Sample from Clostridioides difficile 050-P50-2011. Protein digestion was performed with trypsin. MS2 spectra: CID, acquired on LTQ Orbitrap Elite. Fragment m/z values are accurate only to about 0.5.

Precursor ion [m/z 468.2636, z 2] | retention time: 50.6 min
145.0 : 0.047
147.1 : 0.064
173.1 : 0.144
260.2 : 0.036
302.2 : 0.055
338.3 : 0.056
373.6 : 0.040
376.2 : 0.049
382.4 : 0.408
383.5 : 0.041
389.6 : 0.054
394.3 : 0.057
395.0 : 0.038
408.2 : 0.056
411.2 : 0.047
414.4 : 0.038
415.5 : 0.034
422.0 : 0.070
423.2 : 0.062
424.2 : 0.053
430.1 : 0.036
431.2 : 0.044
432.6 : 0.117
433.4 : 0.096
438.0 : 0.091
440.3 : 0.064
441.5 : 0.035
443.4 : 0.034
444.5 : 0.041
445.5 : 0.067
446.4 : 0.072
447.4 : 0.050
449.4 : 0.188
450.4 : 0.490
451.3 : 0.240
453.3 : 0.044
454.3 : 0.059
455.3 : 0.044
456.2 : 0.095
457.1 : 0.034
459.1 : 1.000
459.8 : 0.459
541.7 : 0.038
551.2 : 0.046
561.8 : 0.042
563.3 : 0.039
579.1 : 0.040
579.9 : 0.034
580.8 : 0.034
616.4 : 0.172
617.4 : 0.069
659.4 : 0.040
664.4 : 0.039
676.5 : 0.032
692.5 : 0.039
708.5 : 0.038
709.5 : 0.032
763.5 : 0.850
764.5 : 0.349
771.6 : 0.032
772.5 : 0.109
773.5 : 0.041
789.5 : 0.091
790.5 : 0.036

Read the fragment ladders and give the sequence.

The neutral mass of the precursor (m/z 468.2636, 2+) is 934.513 Da.

y-ion series, C-terminus onward, starting at 19.018 (water plus a proton):
y1 147.1: +128.1 = K/Q
y2 260.2: +113.1 = L/I
y(n) 616.4: +356.2 = an unresolved gap
y(n) 763.5: +147.1 = F
Mass difference, last y ion to MH+: 172.0 = perhaps A + T, or D + G (order unknown)

b ladder as read from the N-terminus, with a proton (1.007) as the base:
b2 173.1: +172.1 = perhaps A + T, or D + G (order unknown)
b4 449.4: +276.3 = perhaps E + F, or E + M(+15.99), or L/I + Y (order unknown)
b5 563.3: +113.9 = N
b6 676.5: +113.2 = L/I
b7 789.5: +113.0 = L/I
From: last b ion; to: whole peptide (MH+ - H2O); difference: 128.0 = K/Q

Between the cleavages of b 449.4 and y 616.4, by the precursor mass: 129.3 = E

So far the sequence reads [172.1]FENLL(K/Q), with masses in place of the unread parts. L = Leu or Ile.

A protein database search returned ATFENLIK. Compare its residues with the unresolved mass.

Gap 172.1 -> AT (172.085)
The peptide's calculated mass is 934.512 Da.

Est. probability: 0.99
Peak assignments: 459.1 [precursor-18^2] | 763.5 [y6] | 382.4 [y6^2] | 764.5 [y6 isotope] | 449.4 [b4] | 616.4 [y5] | 173.1 [b2] | 432.6 [y7^2] | 772.5 [b7-17] | 789.5 [b7] | 617.4 [y5 isotope] | 147.1 [y1] | 302.2 [b3-18] | 145.0 [a2] | 431.2 [b4-18] | 773.5 [b7-17 isotope] | 659.4 [b6-17] | 563.3 [b5] | 790.5 [b7 isotope] | 260.2 [y2] | 676.5 [b6]